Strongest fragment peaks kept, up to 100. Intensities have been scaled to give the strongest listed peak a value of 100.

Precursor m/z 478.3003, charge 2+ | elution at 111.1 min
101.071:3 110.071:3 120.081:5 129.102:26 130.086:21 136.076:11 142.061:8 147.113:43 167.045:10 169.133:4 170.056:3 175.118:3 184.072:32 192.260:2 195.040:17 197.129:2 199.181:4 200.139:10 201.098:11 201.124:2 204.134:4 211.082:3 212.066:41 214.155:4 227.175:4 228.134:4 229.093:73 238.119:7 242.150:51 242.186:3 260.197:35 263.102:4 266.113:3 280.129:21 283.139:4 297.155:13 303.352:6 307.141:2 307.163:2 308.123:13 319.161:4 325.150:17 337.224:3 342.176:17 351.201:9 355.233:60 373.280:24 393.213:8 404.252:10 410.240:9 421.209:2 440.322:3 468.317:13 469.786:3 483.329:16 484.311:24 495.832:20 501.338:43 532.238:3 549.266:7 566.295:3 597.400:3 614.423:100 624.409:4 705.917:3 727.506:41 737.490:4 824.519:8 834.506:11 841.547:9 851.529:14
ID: NNIIQILK 99%
Monoisotopic mass: 954.5862 Da | Precursor mass error: -0.2 ppm | Matched intensity: 71% | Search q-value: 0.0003 | Observed mass: 954.586 Da | Order taken from the database: none
Fragment annotation:
101.071	imm(Q)
129.102	y1-H2O
130.086	y1-NH3
147.113	y1
199.181	II-CO internal
200.139	NI-CO internal
201.098	a2
211.082	b2-H2O
212.066	b2-NH3
214.155	IQ-CO internal
227.175	II internal
228.134	NI internal
229.093	b2
242.150	IQ internal
242.186	y2-H2O
260.197	y2
325.150	b3-NH3
342.176	b3
355.233	IIQ internal
373.280	y3
468.317	IIQI internal
469.786	precursor-NH3++
483.329	y4-H2O
484.311	y4-NH3
501.338	y4
566.295	b5-NH3
597.400	y5-NH3
614.423	y5
727.506	y6
824.519	y7-NH3
841.547	y7

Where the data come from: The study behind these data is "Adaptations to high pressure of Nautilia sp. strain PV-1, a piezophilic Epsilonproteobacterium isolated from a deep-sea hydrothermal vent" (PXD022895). The sample originates from Nautilia sp. PV-1. Conditions of this sample: strain: PV-1; material: cells; genome: NZ_CP026530. The protein sample was treated with trypsin for digestion. Measured on Q Exactive HF.